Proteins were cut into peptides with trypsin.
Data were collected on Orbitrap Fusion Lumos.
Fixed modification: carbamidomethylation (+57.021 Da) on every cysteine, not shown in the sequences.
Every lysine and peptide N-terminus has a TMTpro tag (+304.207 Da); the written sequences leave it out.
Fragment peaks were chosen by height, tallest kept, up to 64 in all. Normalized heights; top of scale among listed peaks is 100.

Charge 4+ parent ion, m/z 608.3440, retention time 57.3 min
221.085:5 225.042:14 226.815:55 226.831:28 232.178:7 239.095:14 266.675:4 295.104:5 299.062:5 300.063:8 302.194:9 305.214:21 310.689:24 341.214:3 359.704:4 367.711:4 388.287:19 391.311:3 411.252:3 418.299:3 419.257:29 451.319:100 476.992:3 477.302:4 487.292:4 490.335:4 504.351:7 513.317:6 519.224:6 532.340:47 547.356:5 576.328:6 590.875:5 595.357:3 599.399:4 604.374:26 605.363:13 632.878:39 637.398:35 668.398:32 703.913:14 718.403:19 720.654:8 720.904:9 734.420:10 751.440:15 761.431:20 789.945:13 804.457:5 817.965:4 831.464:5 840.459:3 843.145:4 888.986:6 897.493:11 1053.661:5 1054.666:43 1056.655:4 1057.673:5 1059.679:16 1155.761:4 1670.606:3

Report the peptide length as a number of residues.
The peptide is 15 residues long.

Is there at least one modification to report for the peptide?
None.

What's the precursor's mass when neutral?
First m/z − 1.00728, then × 4: 2429.347 Da.

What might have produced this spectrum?
NLADGKGAADGTNWK
Match confidence: high, 99%

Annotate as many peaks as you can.
305.21 is intact tag | 310.69 is y2-NH3++ | 367.71 is y3-NH3++ | 419.26 is b1 | 451.32 is y1 | 504.35 is a2 | 532.34 is b2 | 595.36 is b6-H2O++ | 604.37 is b6++ | 632.88 is b7++ | 637.40 is y2 | 668.40 is b8++ | 703.91 is b9++ | 718.40 is b4 | 734.42 is y3-NH3 | 751.44 is y3 | 761.43 is b10++ | 789.95 is b11++ | 831.46 is b12-H2O++ | 840.46 is b12++ | 897.49 is b13++

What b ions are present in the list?
b1, b2, b4, b6, b7, b8, b9, b10, b11, b12 and b13.

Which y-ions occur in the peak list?
y1, y2 and y3.

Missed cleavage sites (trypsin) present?
1, namely after K6.

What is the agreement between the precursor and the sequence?
Calc. m/z 608.3444, error -0.6 ppm.